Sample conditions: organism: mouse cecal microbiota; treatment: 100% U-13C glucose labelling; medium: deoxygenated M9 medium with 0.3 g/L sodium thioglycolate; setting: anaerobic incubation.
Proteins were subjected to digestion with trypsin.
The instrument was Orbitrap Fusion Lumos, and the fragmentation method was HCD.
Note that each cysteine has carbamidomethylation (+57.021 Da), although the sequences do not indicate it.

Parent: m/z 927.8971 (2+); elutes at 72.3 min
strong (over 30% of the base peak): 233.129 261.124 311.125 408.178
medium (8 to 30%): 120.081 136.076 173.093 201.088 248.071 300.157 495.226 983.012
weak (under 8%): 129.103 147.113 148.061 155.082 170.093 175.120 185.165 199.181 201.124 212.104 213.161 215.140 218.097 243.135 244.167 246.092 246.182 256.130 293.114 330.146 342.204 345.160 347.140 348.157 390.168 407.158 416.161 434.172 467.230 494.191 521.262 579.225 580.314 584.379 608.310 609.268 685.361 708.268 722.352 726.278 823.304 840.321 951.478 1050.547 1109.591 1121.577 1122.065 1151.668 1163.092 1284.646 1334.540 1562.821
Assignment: SCVSYENPSYFIPYE (near certain)
Mods: only the fixed ones
Molecular formula: C85H115N17O28S
Matched intensity: 71%
Bonds covered: 9 of 14
Measured neutral mass: 1853.780 Da
Order taken from the database: S1-C2, Y5-E6, P8-F11
Assignments:
y1 148.061
y2 311.125
y3 408.178
y4 521.262
b2 248.071
b3 347.140
b4 434.172
b6 726.278
b7 840.321
b11 1334.540
y2-H2O 293.114
y3-H2O 390.168
b4-H2O 416.161
b5-H2O 579.225
b6-H2O 708.268
internal NP 212.104
internal PY-CO 233.129
internal PY 261.124
internal PSY-H2O 330.146
internal PSY 348.157
internal YEN 407.158
internal SYEN 494.191
internal PSYF 495.226
internal PSYFI 608.310
F immonium 120.081
Y immonium 136.076